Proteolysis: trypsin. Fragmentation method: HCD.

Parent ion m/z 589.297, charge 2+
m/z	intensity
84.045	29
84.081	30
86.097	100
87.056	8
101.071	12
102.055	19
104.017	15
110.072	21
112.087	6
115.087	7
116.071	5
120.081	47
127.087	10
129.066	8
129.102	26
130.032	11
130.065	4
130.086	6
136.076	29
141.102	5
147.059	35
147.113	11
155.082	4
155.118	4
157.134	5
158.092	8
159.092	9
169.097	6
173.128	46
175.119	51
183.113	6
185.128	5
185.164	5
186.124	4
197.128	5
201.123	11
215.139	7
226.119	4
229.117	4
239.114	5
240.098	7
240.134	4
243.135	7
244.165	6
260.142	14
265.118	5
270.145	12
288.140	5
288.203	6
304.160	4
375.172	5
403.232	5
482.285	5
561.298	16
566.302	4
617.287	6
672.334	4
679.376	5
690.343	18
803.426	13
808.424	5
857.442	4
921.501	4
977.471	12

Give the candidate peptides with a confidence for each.
SLC(pam)LEGTLDR
P(correct): 0.90

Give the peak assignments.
{"84.045": "immonium E-H2O", "86.097": "immonium L/I", "102.055": "immonium E", "112.087": "immonium R-NH3", "158.092": "y1-NH3", "173.128": "a2", "175.119": "y1", "183.113": "b2-H2O", "201.123": "b2", "375.172": "b3", "403.232": "y3", "561.298": "y5", "672.334": "y6-H2O", "690.343": "y6", "803.426": "y7", "977.471": "y8"}